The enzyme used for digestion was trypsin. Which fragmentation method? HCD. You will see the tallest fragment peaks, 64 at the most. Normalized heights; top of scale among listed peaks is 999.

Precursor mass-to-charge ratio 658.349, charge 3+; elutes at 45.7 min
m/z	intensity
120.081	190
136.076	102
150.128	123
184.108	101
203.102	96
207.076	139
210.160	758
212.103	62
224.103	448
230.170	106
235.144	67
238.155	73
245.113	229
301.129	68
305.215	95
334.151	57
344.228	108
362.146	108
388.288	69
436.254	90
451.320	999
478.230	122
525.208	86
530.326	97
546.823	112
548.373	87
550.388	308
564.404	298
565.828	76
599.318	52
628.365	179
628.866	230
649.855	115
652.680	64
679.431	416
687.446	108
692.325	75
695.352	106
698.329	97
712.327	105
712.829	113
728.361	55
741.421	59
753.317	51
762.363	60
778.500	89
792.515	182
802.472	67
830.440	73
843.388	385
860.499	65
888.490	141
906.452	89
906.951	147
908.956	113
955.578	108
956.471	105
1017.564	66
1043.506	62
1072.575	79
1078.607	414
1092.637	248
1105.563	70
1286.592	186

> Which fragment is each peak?
y(1): 451.320
y(2): 550.388
y(3): 687.446
y(3)^2+: 344.228
y(4): 802.472
y(6): 1017.564
y(7)^2+: 565.828
b(1): 436.254
b(2): 599.318
b(3): 728.361
b(4): 843.388
b(5): 956.471
b(6): 1043.506
b(8): 1286.592
b(9)^2+: 712.327
Y immonium: 136.076
cleaved tag: 305.215
b(9)^2+ iso1: 712.829

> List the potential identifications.
[+304.2071]-MYEDISQDHVK[+304.2071]
ID confidence: 99%

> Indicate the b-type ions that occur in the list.
b1, b2, b3, b4, b5, b6, b8 and b9.

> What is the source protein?
Ubiquitin-like-conjugating enzyme ATG3 (Atg3, Q9CPX6), residues 232 to 242.

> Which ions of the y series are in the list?
y1, y2, y3, y4, y6 and y7.

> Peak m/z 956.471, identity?
Identity of m/z 956.471: b(5) - the first 5 residues (MYEDI), charge 1+.